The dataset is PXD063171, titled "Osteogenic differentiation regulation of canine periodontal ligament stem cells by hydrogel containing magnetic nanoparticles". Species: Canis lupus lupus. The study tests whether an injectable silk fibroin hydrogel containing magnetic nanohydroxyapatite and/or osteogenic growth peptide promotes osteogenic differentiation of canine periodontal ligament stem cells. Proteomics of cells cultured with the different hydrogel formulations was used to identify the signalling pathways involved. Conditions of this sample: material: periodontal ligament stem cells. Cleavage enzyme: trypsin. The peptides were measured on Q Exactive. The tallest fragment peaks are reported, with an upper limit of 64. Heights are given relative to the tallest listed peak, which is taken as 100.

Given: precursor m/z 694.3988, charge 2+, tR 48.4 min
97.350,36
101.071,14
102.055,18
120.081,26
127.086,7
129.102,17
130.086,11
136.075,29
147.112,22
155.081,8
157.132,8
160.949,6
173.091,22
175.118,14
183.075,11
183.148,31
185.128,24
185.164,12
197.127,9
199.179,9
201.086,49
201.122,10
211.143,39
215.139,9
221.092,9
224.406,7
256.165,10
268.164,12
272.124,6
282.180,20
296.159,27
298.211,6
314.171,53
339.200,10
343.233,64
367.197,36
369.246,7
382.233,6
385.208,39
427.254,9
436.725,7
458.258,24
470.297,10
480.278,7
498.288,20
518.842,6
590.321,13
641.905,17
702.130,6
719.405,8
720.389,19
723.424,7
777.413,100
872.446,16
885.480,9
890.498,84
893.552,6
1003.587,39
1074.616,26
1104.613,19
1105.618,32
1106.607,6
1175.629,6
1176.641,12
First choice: EALALIGYVDPVK, probability 0.99
Modified residues: none; Formula: C65H106N14O19; Calculated mass: 1386.7759 Da; Precursor error: +5.2 ppm; Explained intensity: 63%; Bonds covered: 9 of 12; Species: Canis lupus; Measured neutral mass: 1386.783 Da; Order taken from the database: E1-A2, Y8-V9, P11-V12
Peak assignments: y1 (147.112), y3 (343.233), y4 (458.258), y6 (720.389), y7 (777.413), y8 (890.498), y9 (1003.587), y10 (1074.616), b2 (201.086), b3 (314.171), b4 (385.208), b5 (498.288), y1-H2O (129.102), y1-NH3 (130.086), b2-H2O (183.075), b3-H2O (296.159), b4-H2O (367.197), b5-H2O (480.278), a1 (102.055), a2 (173.091), a5 (470.297), int. AL-CO (157.132), int. AL (185.128), int. PV (197.127), int. GY (221.092), int. ALA (256.165), int. LAL (298.211), int. ALAL (369.246), Y immonium (136.075)